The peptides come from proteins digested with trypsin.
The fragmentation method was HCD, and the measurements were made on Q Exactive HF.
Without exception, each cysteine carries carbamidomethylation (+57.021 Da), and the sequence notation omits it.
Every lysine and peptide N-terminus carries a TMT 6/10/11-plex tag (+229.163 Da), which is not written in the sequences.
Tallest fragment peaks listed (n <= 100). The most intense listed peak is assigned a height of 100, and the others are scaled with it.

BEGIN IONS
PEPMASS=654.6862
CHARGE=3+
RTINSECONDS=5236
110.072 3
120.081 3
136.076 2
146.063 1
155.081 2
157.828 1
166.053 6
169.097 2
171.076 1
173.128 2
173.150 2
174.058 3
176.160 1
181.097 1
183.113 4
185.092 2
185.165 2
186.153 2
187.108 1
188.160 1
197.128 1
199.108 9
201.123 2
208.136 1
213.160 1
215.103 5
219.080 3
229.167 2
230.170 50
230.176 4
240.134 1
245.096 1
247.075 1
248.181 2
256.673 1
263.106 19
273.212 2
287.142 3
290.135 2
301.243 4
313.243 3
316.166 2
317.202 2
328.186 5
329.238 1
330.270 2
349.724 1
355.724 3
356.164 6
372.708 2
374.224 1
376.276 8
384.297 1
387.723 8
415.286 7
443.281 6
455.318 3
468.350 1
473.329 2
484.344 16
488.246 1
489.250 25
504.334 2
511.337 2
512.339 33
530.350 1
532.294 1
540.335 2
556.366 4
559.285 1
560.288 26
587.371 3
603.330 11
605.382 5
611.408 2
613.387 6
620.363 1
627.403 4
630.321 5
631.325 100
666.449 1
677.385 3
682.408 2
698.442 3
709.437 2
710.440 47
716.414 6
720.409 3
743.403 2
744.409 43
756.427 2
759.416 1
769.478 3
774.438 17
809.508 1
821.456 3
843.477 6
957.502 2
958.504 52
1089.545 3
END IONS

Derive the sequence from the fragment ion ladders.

The neutral mass of the precursor (m/z 654.6862, 3+) is 1961.037 Da.

y series, read from the C-terminus, beginning at water plus a proton (19.018):
y1 166.053: +147.035 = M(+15.99)
y2 263.106: +97.053 = P
y3 620.363: +357.257 = K(+229.16)
y4 677.385: +57.022 = G
y5 774.438: +97.053 = P
Delta (MH+ - last y): 1187.61 = residues not identified by this step

b ions in order from the N-terminus, measured from a proton (1.007):
b1 317.202: +316.195 = S with the terminal +229.16
b2 374.224: +57.022 = G
b3 489.250: +115.026 = D
b4 560.288: +71.038 = A
b5 631.325: +71.037 = A
b6 744.409: +113.084 = L/I
b7 843.477: +99.068 = V
b8 958.504: +115.027 = D
b9 1089.545: +131.041 = M

Joining the ladders at b 1089.545 and y 774.438: 99.07 = V

The peptide comes out as SGDAAIVDMVPGKPM(ox), calculated mass 1961.037 Da. Note that the steps do not separate L from I.

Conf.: near certain, 99%
Peak assignments: y1+ at 166.053, y2+ at 263.106, y3+ at 620.363, y4+ at 677.385, y5+ at 774.438, y5++ at 387.723, b1+ at 317.202, b2+ at 374.224, b3+ at 489.250, b4+ at 560.288, b5+ at 631.325, b6+ at 744.409, b7+ at 843.477, b8+ at 958.504, b9+ at 1089.545, y2-CH4SO+ at 199.108, y2-H2O+ at 245.096, y3-CH4SO+ at 556.366, y4-CH4SO+ at 613.387, y5-CH4SO+ at 710.440, y5-CH4SO++ at 355.724, y6-CH4SO+ at 809.508, a4+ at 532.294, a5+ at 603.330, a6+ at 716.414, internal-PG at 155.081, internal-IV-CO at 185.165, internal-VD-CO at 187.108, internal-VP at 197.128, internal-IV at 213.160, internal-VD at 215.103, internal-DM-CO at 219.080, internal-DM at 247.075, internal-IVD at 328.186, internal-GK at 415.286, internal-KP at 455.318, internal-PGK at 512.339, internal-VPGK at 611.408, whole tag at 230.170